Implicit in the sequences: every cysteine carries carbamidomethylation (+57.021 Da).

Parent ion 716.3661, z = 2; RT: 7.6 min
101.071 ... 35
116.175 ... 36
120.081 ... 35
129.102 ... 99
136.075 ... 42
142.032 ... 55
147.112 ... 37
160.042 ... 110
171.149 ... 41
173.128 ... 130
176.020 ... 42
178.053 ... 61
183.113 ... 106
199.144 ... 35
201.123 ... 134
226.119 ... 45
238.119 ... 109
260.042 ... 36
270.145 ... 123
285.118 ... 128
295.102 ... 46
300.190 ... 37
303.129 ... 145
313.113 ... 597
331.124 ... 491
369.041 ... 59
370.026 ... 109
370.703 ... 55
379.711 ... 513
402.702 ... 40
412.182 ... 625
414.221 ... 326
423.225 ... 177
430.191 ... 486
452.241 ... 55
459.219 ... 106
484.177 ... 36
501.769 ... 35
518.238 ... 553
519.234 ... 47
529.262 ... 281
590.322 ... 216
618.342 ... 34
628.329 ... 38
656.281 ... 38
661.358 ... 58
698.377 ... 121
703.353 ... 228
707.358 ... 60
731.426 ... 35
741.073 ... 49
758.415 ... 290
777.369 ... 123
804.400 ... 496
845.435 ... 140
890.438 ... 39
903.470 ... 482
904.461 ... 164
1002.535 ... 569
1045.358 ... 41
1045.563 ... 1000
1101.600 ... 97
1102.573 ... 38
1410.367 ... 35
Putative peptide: (fo)-SNTVVVTGKPGCGK [80%]
Observed mass: 1430.718 Da
Marked peaks:
b4-H2O 412.182
b3-H2O 313.113
y10 1002.535
y5 518.238
y8 804.400
b3 331.124
b4 430.191
y9 903.470
b5 529.262
y7 703.353
a3 303.129
internal TV 201.123
internal TV-CO 173.128
internal TV-H2O 183.113
y1-H2O 129.102
y11 1101.600
p-H2O++ 707.358
y9++ 452.241
internal VV-CO 171.149
y8++ 402.702
b6 628.329
internal TVV 300.190
y1 147.112
y10++ 501.769
internal VV 199.144

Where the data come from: The study's record names Dictyostelium discoideum and Salmonella enterica subsp. enterica serovar Typhimurium str. 14028S. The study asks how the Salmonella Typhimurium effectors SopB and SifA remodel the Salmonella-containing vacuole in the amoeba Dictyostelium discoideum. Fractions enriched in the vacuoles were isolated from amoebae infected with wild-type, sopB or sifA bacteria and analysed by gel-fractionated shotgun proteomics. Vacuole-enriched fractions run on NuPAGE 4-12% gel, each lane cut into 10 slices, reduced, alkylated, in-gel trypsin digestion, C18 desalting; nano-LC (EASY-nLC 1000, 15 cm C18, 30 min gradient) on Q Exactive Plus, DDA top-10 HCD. Experimental condition: fraction: gel slice 1. The peptides result from digestion with trypsin. Fragmentation by HCD.